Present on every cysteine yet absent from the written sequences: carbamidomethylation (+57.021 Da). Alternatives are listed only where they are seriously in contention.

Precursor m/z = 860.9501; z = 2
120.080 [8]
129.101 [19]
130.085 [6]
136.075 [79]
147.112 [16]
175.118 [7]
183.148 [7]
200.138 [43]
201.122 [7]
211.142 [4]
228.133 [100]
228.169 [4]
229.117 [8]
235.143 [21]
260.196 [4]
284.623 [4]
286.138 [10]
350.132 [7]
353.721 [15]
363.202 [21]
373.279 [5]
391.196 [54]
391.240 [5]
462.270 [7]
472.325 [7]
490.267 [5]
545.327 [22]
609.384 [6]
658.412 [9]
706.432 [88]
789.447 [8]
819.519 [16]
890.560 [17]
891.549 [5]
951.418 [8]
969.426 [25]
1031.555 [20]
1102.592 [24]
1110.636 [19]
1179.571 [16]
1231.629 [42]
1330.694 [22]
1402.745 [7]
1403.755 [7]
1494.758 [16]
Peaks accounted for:
ion	m/z
y1	147.112
y2	260.196
y3	373.279
y5	545.327
y6	658.412
y7	789.447
y9	1031.555
y10	1102.592
y11	1231.629
y12	1330.694
b2	228.133
b3	391.196
b4	490.267
y1-NH3	130.085
a1	129.101
a2	200.138
a3	363.202
a4	462.270
int(VE-CO)	201.122
int(VE)	229.117
int(LGD)	286.138
Y immonium	136.075
Matches:
1. K[+27.9949]AYVEANQMLGDLIK (high)
Modified residues: formylation on K1
Elemental formula: C76H125N19O24S
Theoretical neutral mass: 1719.8866 Da
Precursor mass error: -0.5 ppm
Residues the ladder does not order: K1-A2, N7-Q8, G11-D12

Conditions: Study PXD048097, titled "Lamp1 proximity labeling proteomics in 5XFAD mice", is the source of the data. Species: Mus musculus. Protein cleavage by trypsin. The measurements used Q Exactive as the mass spectrometer and HCD for fragmentation.